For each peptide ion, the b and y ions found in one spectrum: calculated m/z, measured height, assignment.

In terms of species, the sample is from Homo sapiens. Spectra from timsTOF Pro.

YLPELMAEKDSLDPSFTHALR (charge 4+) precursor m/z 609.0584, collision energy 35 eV
277.155(50)[b2] 359.240(56)[y3] 416.227(50)[y7(2+)] 464.754(68)[y8(2+)] 496.299(52)[y4] 522.267(85)[y9(2+)] 578.809(41)[y10(2+)] 597.347(33)[y5] 622.325(57)[y11(2+)] 743.886(67)[y13(2+)]
744.415(50)[y6] 831.447(23)[y7] 843.926(46)[y15(2+)] 845.406(64)[b15(2+)] 928.500(100)[y8] 965.988(31)[y17(2+)] 1030.510(66)[y18(2+)] 1156.611(48)[y10] 1243.643(49)[y11] 1358.670(46)[y12]
1505.719(6)[b13]

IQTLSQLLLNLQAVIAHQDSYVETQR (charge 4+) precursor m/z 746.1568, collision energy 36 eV
242.150(43)[b2] 533.268(51)[y4] 543.314(25)[b5] 631.792(100)[y10(2+)] 632.336(42)[y5] 667.310(68)[y11(2+)] 671.372(43)[b6] 723.852(46)[y12(2+)] 773.386(63)[y13(2+)] 784.456(51)[b7]
795.400(27)[y6] 808.905(45)[y14(2+)] 872.934(62)[y15(2+)] 882.432(30)[y7] 897.540(27)[b8] 929.476(41)[y16(2+)] 986.498(36)[y17(2+)] 993.081(24)[b18(2+)] 997.458(13)[y8] 1010.624(39)[b9]
1043.040(51)[y18(2+)] 1094.110(5)[b20(2+)] 1124.667(30)[b10] 1125.517(28)[y9] 1262.576(29)[y10] 1333.613(35)[y11] 1446.697(47)[y12]

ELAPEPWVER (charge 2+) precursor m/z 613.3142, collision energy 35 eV
314.171(58)[b3] 403.230(55)[y3] 589.309(22)[y4] 686.362(100)[y5] 815.405(40)[y6] 912.457(92)[y7] 983.495(54)[y8]

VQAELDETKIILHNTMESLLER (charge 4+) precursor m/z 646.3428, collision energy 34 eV
530.330(54)[y4] 615.301(75)[y10(2+)] 617.362(47)[y5] 671.843(63)[y11(2+)] 728.385(75)[y12(2+)] 746.404(51)[y6] 848.974(64)[y14(2+)] 877.445(100)[y7] 978.492(41)[y8] 1083.559(19)[b19(2+)]
1092.535(18)[y9] 1229.594(51)[y10]

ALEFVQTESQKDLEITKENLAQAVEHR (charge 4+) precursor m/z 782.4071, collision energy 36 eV
312.178(73)[y2] 314.171(60)[b3] 441.220(46)[y3] 461.239(46)[b4] 540.289(60)[y4] 560.308(63)[b5] 611.326(82)[y5] 647.847(75)[y11(2+)] 688.366(29)[b6] 688.838(79)[b12(2+)]
698.371(72)[y12(2+)] 739.385(100)[y6] 789.414(52)[b7] 810.422(99)[y7] 819.434(84)[y14(2+)] 933.489(78)[y16(2+)] 997.537(81)[y17(2+)] 1037.549(22)[y9] 1045.536(44)[b18(2+)] 1105.082(60)[y19(2+)]
1166.591(36)[y10] 1194.618(68)[b21(2+)] 1220.127(33)[y21(2+)]

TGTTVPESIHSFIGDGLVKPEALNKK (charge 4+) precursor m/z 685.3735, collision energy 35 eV
389.251(53)[y3] 702.414(85)[y6] 799.467(51)[y7] 927.018(100)[y17(2+)] 927.562(76)[y8] 983.560(56)[y18(2+)] 1083.557(49)[b21(2+)] 1140.123(59)[y21(2+)]

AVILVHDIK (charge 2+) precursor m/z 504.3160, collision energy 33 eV
260.197(46)[y2] 375.224(76)[y3] 512.283(100)[y4] 611.351(43)[y5] 724.435(31)[y6] 837.519(39)[y7]

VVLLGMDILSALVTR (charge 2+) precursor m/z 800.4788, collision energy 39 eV
199.144(35)[b2] 276.167(100)[y2] 312.228(7)[b3] 375.235(65)[y3] 425.312(31)[b4] 482.334(34)[b5] 488.319(31)[y4] 559.356(52)[y5] 613.374(33)[b6] 646.388(44)[y6]
728.401(41)[b7] 759.472(18)[y7] 841.485(24)[b8] 872.556(55)[y8] 954.569(26)[b9] 987.583(78)[y9] 1118.624(21)[y10] 1175.645(92)[y11] 1288.729(30)[y12] 1401.813(26)[y13]

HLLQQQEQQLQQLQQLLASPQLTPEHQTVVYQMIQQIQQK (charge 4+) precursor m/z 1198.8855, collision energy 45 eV
275.171(58)[y2] 364.234(27)[b3] 403.230(56)[y3] 492.293(25)[b4] 567.289(66)[b9(2+)] 620.352(31)[b5] 623.831(62)[b10(2+)] 644.373(56)[y5] 654.342(88)[y10(2+)] 687.860(50)[b11(2+)]
748.410(38)[b6] 751.889(75)[b12(2+)] 772.431(49)[y6] 808.431(51)[b13(2+)] 872.460(6)[b14(2+)] 877.453(55)[b7] 885.515(21)[y7] 936.490(100)[b15(2+)] 936.493(61)[y15(2+)] 993.032(58)[b16(2+)]
1016.556(36)[y8] 1049.541(64)[y17(2+)] 1049.574(65)[b17(2+)] 1085.092(60)[b18(2+)] 1100.065(55)[y18(2+)] 1128.608(22)[b19(2+)] 1133.570(24)[b9] 1144.614(52)[y9] 1156.607(39)[y19(2+)] 1246.654(38)[b10]
1269.163(36)[y21(2+)] 1312.679(46)[y22(2+)] 1348.197(45)[y23(2+)] 1348.230(50)[b23(2+)] 1374.712(14)[b11] 1404.739(51)[y24(2+)] 1406.746(14)[y11] 1461.281(31)[y25(2+)]